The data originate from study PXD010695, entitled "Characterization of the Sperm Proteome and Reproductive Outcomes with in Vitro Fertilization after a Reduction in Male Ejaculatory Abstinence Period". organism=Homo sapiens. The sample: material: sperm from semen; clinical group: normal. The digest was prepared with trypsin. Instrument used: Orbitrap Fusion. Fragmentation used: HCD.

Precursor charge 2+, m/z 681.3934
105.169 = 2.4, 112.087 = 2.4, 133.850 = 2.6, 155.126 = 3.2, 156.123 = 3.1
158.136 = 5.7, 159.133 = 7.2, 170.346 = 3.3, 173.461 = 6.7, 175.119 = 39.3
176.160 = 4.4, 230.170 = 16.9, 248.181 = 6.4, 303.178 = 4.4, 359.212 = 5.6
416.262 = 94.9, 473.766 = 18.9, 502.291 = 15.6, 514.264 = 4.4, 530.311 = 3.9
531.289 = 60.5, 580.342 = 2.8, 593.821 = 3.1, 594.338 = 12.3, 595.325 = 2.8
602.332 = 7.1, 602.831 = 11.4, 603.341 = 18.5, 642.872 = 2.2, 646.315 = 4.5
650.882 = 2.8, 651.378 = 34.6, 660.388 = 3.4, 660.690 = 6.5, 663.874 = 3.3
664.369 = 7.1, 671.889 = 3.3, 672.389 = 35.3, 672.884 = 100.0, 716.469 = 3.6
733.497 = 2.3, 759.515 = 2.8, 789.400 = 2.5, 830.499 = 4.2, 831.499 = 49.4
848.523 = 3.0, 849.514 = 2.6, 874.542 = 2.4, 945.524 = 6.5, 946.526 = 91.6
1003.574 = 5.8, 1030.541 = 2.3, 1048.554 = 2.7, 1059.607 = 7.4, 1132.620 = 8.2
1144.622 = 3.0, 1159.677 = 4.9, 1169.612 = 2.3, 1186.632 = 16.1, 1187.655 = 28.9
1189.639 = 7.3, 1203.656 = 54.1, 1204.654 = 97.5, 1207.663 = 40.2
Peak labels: 175.119 is y1 +R, 303.178 is y2 +Q, 416.262 is y3 +I, 531.289 is y4 +D, 646.315 is y5 +D, 1003.574 is y6 +K(+229.16), 502.291 is y6(2+), 359.212 is b1 +(+229.16)-E, 716.469 is b2 +K(+229.16), 831.499 is b3 +D, 946.526 is b4 +D, 473.766 is b4(2+), 1059.607 is b5 +I, 530.311 is b5(2+), 594.338 is b6(2+) +Q, 514.264 is y4-NH3, 672.389 is prec-H2O(2+), 672.884 is prec-NH3(2+), 112.087 is imm. R-NH3, 230.170 is intact tag
Best hit: (+229.16)-EK(+229.16)DDIQR
Reliability: fairly high
Other contenders: none found
Modifications: a TMT 6/10/11-plex tag on the N-terminus and a TMT 6/10/11-plex tag on K2 | Formula: C52[13C]8H102N14[15N]2O19 | Monoisotopic mass: 1360.7716 Da | Precursor mass error: +0.5 ppm | Matched intensity: 56% | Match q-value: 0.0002